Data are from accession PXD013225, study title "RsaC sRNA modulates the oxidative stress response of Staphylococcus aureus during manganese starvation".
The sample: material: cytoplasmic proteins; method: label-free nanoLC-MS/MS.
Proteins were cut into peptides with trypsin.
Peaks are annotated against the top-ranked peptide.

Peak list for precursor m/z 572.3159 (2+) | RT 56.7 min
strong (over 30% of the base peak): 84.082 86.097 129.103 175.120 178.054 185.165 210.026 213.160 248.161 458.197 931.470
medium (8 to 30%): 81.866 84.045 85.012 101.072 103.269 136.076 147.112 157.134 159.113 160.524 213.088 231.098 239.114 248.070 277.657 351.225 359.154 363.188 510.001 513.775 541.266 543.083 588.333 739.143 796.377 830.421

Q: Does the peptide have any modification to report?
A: No, none.

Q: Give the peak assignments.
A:
imm L/I 86.097
a2 185.165
y8 931.470
b2 213.160
y1-H2O 129.103
y2 248.161
imm K-NH3 84.082
y1 147.112
y3 363.188
imm Q 101.072
int(TEQ) 359.154
y7 830.421
imm E-H2O 84.045
y9-H2O^2 513.775

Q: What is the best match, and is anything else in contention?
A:
1) VLTEQPIDTK, probability 99%

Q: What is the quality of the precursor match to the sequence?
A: Expected m/z 572.3164; deviation -0.9 ppm.

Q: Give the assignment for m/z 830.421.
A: The identity of the m/z 830.421 peak is y7: the last 7 residues (EQPIDTK), charge 1+.